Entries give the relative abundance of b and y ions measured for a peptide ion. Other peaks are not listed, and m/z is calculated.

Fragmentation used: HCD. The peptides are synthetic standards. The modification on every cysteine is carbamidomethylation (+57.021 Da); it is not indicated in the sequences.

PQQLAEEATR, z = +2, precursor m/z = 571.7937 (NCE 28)
917.47 = 100 = y8
226.12 = 96 = b2
676.33 = 56 = y6
354.18 = 46 = b3
789.41 = 46 = y7
605.29 = 25 = y5
467.26 = 20 = b4
523.27 = 15 = y9 2+
476.25 = 15 = y4
1045.53 = 12 = y9
347.20 = 9 = y3
538.30 = 7 = b5
175.12 = 5 = y1
276.17 = 4 = y2
667.34 = 4 = b6
459.24 = 3 = y8 2+
796.38 = 2 = b7
395.21 = 1 = y7 2+
867.42 = 1 = b8
968.47 = 1 = b9
338.67 = 1 = y6 2+

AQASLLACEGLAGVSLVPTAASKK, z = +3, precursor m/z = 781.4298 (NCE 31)
702.41 = 100 = y7
200.10 = 52 = b2
1001.60 = 35 = y10
1157.69 = 28 = y12
1228.73 = 20 = y13
801.48 = 18 = y8
271.14 = 15 = b3
879.97 = 13 = y18 2+
1072.09 = 11 = y22 2+
914.57 = 10 = y9
844.46 = 9 = y17 2+
936.52 = 8 = y19 2+
1100.67 = 8 = y11
351.71 = 7 = y7 2+
362.24 = 7 = y3
1398.83 = 7 = y15
1036.57 = 7 = y21 2+
433.28 = 7 = y4
584.34 = 6 = b6
504.31 = 5 = y5
655.38 = 5 = b7
471.26 = 5 = b5
358.17 = 4 = b4
993.06 = 4 = y20 2+
1114.56 = 4 = b11
1341.81 = 3 = y14
1527.87 = 3 = y16
605.36 = 3 = y6
1242.61 = 3 = b13
275.21 = 3 = y2
1687.90 = 2 = y17
501.30 = 2 = y10 2+
147.11 = 2 = y1
764.44 = 2 = y16 2+
1981.04 = 2 = b21
1758.94 = 2 = y18
1185.59 = 2 = b12
401.25 = 2 = y8 2+
815.41 = 2 = b8
614.87 = 1 = y13 2+
699.92 = 1 = y15 2+
550.84 = 1 = y11 2+
579.35 = 1 = y12 2+

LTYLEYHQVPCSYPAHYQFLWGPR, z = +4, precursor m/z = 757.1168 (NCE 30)
939.94 = 100 = y15 2+
937.78 = 44 = y22 3+
686.35 = 34 = y11 2+
215.14 = 26 = b2
1066.55 = 23 = y8
626.96 = 22 = y15 3+
883.42 = 21 = y21 3+
1371.70 = 19 = y11
971.46 = 17 = y23 3+
903.48 = 16 = y7
989.48 = 15 = y16 2+
748.36 = 14 = y18 3+
602.31 = 13 = y9 2+
845.73 = 12 = y20 3+
1203.61 = 11 = y9
775.42 = 11 = y6
811.40 = 11 = y13 2+
891.41 = 10 = y14 2+
515.27 = 9 = y4
1048.51 = 8 = b8
1053.50 = 8 = y17 2+
329.19 = 8 = y3
1147.58 = 8 = b9
802.71 = 7 = y19 3+
1122.03 = 7 = y18 2+
767.88 = 7 = y12 2+
628.36 = 5 = y5
524.76 = 5 = b8 2+
920.45 = 3 = b7
378.20 = 3 = b3
1274.64 = 2 = y10
175.12 = 2 = y1

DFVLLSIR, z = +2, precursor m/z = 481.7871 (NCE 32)
601.40 = 100 = y5
263.10 = 66 = b2
700.47 = 61 = y6
488.32 = 54 = y4
375.24 = 22 = y3
362.17 = 20 = b3
175.12 = 9 = y1
475.26 = 3 = b4
288.20 = 3 = y2

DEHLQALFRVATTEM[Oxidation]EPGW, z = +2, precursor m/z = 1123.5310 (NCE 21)
944.45 = 100 = b16 2+
359.17 = 66 = y3
966.39 = 28 = y8
1280.67 = 28 = b11
1021.49 = 23 = b18 2+
764.29 = 22 = y6
865.34 = 16 = y7
1001.50 = 13 = y17 2+
807.40 = 13 = b7
495.22 = 12 = b4
1066.02 = 12 = y18 2+
1482.77 = 12 = b13
1381.72 = 11 = b12
1037.42 = 11 = y9
1209.64 = 11 = b10
1110.57 = 9 = b9
488.21 = 9 = y4
635.25 = 9 = y5
623.28 = 8 = b5
694.32 = 8 = b6
954.47 = 8 = b8
382.14 = 7 = b3
992.98 = 7 = b17 2+
879.93 = 6 = b15 2+
262.12 = 5 = y2
1439.66 = 5 = y12